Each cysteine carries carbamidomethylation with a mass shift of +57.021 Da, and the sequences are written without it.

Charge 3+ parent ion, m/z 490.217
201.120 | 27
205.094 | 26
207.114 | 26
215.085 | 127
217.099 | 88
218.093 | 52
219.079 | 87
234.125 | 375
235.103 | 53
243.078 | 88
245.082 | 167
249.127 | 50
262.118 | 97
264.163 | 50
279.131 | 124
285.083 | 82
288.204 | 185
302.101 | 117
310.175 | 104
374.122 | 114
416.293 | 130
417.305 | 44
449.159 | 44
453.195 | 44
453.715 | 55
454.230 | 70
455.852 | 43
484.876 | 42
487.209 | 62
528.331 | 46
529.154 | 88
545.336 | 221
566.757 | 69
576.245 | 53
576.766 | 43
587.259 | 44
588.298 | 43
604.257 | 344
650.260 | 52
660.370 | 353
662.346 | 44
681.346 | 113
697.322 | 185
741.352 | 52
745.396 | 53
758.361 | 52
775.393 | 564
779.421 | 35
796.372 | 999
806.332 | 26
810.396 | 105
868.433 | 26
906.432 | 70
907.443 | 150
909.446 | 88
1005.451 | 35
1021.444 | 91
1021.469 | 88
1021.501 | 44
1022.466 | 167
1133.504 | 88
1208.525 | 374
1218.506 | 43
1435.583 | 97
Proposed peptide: NFGEDMDDEKLR
Confidence: 99%
PTMs: none; Share of listed intensity explained: 35%; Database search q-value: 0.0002; Order not shown by the fragments: N1-F2, G3-E4, L11-R12
Annotation:
m/z 234.125: a2
m/z 262.118: b2
m/z 288.204: y2
m/z 416.293: y3
m/z 453.715: y7++
m/z 545.336: y4
m/z 566.757: y9-H2O++
m/z 604.257: y10++
m/z 660.370: y5
m/z 758.361: y6-NH3
m/z 775.393: y6
m/z 906.432: y7
m/z 1021.469: y8

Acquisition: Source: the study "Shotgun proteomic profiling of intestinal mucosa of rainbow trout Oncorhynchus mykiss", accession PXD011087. The sample was obtained from Oncorhynchus mykiss. Sample details: material: posterior intestinal mucosa; treatment: Yersinia ruckeri biotype 2 (A7959-11) bath exposure; time: 3 days post exposure; extract: FASP tryptic digest. Peptides were generated by digestion with trypsin. MS used: TripleTOF 5600.